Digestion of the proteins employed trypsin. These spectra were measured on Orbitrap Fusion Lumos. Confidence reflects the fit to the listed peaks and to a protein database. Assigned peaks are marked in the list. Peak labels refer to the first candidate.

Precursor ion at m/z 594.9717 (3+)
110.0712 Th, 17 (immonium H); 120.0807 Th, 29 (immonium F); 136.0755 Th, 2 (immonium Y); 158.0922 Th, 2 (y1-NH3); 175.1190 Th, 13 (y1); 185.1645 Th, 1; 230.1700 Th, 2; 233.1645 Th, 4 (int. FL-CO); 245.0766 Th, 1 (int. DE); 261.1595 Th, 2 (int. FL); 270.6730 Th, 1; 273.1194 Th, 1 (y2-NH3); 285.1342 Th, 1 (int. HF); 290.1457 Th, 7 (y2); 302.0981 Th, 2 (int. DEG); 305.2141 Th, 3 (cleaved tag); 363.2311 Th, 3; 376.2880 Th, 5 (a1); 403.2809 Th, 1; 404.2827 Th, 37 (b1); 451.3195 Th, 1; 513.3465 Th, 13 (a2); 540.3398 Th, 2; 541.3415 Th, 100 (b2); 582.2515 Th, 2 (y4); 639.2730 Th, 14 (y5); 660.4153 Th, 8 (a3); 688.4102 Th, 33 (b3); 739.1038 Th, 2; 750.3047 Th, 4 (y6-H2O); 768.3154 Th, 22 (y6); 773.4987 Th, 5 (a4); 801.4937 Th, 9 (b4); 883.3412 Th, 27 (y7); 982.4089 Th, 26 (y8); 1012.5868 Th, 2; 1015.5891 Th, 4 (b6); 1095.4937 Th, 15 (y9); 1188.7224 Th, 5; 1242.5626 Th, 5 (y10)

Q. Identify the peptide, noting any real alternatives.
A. (+304.21)-VHFLVDEGYEDR (0.99)

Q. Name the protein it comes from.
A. N-acetyltaurine hydrolase (Pter, Q60866), residues 281 to 292.

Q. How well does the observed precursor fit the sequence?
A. The calculated value is m/z 594.9709, and the resulting error is +1.3 ppm.

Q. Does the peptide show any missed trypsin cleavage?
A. Count: 0.